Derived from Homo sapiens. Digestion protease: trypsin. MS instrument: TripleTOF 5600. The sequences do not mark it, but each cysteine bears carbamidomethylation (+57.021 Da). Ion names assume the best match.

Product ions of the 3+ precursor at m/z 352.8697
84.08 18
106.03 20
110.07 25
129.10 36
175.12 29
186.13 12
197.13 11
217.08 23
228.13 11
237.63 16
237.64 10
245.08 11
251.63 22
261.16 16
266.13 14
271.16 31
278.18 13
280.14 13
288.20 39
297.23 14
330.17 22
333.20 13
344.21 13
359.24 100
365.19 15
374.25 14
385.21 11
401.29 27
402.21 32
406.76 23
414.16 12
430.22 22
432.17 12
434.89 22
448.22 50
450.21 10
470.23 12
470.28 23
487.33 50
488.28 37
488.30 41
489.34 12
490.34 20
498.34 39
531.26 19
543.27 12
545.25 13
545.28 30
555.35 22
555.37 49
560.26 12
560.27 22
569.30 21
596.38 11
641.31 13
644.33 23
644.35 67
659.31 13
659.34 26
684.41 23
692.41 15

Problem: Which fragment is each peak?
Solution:
555.37: y5
498.34: y4
288.20: y2
175.12: y1
401.29: y3
110.07: Imm-H
251.63: b4++
692.41: y6
365.19: b3
266.13: b2
278.18: y5++
280.14: b5++
385.21: b7++

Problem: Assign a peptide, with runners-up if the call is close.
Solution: HQVHGPLLR (confidence 90%)

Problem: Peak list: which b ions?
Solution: b2, b3, b4, b5 and b7.